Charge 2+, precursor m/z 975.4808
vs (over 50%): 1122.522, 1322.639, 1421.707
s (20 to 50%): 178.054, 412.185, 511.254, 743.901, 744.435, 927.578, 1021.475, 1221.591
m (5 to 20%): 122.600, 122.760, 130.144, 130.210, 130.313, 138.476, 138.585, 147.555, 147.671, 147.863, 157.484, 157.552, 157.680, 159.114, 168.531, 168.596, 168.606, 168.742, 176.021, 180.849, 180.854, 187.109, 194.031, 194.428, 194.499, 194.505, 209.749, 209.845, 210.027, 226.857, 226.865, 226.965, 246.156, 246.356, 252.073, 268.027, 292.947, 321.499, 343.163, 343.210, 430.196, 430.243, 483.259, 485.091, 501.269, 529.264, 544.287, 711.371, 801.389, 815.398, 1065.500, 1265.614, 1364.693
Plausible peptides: {"SVADGVVTVTYQE[Carbamidomethyl]NSPAR": "30%"}
Peak annotations:
ion	m/z
y2 +AR	246.156
y3 +P	343.210
y4 +S	430.243
y5 +N	544.287
y8 +YQE[Carbamidomethyl]	1021.475
y9 +T	1122.522
y10 +V	1221.591
y11 +T	1322.639
y12 +V	1421.707
b2 +SV	187.109
b5 +ADG	430.196
b6 +V	529.264
b5-18	412.185
b6-18	511.254
b8-18	711.371
a2	159.114
a6	501.269
int(VADG)	343.163

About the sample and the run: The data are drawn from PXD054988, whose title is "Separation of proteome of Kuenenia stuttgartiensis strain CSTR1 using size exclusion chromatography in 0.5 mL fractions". Source organism: Candidatus Kuenenia stuttgartensis. Conditions of this sample: run type: fraction series; strain: CSTR1; material: cell extract; extract: size exclusion fraction F4 (0.5 mL); fraction: F4. For digestion, trypsin was used. Spectra from Orbitrap Fusion, fragmentation method HCD.